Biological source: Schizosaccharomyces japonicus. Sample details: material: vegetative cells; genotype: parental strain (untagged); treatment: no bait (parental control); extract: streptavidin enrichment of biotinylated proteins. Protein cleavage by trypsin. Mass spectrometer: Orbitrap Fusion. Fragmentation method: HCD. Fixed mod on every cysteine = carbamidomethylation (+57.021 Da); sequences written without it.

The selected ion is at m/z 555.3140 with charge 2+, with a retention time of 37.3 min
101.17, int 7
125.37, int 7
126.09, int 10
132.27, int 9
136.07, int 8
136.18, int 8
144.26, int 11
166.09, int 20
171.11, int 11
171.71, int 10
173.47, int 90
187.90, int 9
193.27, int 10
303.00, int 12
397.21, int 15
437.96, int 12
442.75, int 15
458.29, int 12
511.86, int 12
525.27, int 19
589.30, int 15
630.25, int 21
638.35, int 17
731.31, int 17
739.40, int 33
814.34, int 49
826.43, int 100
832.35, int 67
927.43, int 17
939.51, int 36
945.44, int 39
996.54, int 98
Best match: IGISTLQSYK [0.99]
Modified residues: none; Mass error: +0.6 ppm; Share of listed intensity explained: 41%; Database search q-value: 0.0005; Precursor neutral mass: 1108.613 Da; Order not fixed by the main ion series: S8-K10
Interpreted peaks: 136.07: immonium Y, 171.11: b2, 397.21: y3, 525.27: y4, 638.35: y5, 739.40: y6, 826.43: y7, 939.51: y8, 996.54: y9